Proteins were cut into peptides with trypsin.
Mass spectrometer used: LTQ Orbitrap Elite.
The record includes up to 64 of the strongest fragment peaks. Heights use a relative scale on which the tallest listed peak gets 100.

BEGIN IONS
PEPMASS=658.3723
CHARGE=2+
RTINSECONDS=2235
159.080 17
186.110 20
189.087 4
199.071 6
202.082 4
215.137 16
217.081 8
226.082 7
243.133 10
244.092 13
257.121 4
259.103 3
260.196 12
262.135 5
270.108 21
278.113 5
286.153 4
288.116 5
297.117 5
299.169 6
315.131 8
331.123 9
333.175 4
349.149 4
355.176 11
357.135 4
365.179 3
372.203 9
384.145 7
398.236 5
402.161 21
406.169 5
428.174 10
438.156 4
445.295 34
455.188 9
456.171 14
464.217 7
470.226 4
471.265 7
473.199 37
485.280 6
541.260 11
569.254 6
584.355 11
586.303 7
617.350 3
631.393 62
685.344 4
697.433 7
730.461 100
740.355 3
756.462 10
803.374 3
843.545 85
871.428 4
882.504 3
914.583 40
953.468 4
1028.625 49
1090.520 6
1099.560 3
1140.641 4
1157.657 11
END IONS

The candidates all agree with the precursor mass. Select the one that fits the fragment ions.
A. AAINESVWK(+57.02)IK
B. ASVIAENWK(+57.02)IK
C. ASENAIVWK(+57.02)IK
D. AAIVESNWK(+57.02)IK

Chosen: C (ASENAIVWK(+57.02)IK). Matched b and y fragment ions: 5 for A, 5 for B, 12 for C and 4 for D.

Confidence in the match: strong, 90%
Assigned peaks:
- 189.087: internal-SE-CO
- 199.071: internal-SE-H2O
- 217.081: internal-SE
- 226.082: internal-EN-H2O
- 244.092: internal-EN
- 260.196: y2
- 270.108: b3-H2O
- 286.153: internal-VW
- 288.116: b3
- 297.117: internal-ENA-H2O
- 299.169: internal-NAI
- 315.131: internal-ENA
- 331.123: internal-SEN
- 372.203: internal-WK(+57.02)
- 384.145: b4-H2O
- 402.161: b4
- 455.188: b5-H2O
- 456.171: b5-NH3
- 473.199: b5
- 569.254: b6-NH3
- 584.355: internal-IVWK(+57.02)
- 631.393: y4
- 685.344: b7
- 730.461: y5
- 843.545: y6
- 871.428: b8
- 914.583: y7
- 1028.625: y8
- 1140.641: y9-NH3
- 1157.657: y9